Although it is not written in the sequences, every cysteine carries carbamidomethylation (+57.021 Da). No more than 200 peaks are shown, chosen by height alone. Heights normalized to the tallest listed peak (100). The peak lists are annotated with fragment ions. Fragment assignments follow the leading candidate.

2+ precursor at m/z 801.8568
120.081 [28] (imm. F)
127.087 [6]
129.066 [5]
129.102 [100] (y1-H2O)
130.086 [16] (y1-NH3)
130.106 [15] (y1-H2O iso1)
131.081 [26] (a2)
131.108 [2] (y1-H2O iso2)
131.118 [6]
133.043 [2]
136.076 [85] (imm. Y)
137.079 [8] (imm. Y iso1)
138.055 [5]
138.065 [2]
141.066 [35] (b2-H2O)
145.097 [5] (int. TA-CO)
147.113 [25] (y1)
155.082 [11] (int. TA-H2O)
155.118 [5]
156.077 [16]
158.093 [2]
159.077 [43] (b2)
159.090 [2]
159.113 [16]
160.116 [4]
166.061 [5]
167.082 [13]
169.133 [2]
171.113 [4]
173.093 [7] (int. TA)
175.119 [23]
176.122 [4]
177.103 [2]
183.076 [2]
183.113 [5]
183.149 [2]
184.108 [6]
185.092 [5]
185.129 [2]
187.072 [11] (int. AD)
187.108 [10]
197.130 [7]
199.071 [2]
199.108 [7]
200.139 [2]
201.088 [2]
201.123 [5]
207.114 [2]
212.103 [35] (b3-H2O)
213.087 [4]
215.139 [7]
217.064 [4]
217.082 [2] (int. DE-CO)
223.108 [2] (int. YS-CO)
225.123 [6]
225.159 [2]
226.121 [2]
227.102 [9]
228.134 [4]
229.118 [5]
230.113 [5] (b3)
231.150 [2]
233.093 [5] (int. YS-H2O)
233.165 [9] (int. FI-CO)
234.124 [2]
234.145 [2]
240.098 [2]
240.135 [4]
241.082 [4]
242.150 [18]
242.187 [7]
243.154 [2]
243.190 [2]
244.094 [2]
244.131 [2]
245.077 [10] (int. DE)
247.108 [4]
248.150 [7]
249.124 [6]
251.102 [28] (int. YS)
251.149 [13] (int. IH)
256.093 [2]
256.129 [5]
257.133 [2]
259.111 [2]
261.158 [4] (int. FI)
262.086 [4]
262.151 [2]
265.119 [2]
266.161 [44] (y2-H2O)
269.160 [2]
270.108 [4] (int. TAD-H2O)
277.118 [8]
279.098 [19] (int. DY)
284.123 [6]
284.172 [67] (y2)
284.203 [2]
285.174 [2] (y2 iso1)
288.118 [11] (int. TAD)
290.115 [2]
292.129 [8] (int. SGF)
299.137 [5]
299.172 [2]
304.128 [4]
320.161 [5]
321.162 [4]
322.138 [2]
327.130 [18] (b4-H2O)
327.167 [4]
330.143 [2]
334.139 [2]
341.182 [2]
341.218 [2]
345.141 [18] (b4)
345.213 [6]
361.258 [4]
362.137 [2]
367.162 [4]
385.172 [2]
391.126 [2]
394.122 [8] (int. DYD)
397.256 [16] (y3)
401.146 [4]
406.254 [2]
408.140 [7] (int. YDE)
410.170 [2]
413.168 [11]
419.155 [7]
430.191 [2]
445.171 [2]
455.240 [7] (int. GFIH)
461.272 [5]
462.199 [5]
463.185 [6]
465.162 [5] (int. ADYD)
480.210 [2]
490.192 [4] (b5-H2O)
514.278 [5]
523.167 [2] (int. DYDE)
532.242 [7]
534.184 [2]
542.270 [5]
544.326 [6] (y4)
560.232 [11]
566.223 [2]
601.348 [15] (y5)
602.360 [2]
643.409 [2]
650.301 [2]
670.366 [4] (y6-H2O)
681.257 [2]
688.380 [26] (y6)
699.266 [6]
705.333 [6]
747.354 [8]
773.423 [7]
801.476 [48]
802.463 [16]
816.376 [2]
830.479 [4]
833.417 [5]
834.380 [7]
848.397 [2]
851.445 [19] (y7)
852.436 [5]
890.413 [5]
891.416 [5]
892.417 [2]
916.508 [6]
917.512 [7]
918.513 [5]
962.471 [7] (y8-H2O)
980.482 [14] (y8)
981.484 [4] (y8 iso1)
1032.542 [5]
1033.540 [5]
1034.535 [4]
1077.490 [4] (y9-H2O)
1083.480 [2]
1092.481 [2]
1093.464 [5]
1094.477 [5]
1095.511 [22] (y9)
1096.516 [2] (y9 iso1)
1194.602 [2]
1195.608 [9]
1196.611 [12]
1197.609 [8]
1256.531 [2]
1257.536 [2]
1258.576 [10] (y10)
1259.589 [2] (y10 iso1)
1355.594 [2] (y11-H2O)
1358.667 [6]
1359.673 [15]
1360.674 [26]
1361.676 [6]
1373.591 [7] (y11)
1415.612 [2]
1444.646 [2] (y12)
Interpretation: GTADYDEYSGFIHK
Posterior probability: 0.99
Mods: none
Chemical formula: C72H99N17O25
Calculated mass: 1601.6998 Da
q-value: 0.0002
Taxon: Treponema denticola
Measured neutral mass: 1601.699 Da
Residues the ladder does not order: G1-T2

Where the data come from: The sample was taken from Treponema denticola ATCC 35405. Experimental condition: strain: ATCC 35405. Enzyme: trypsin. Acquisition was done on Q Exactive.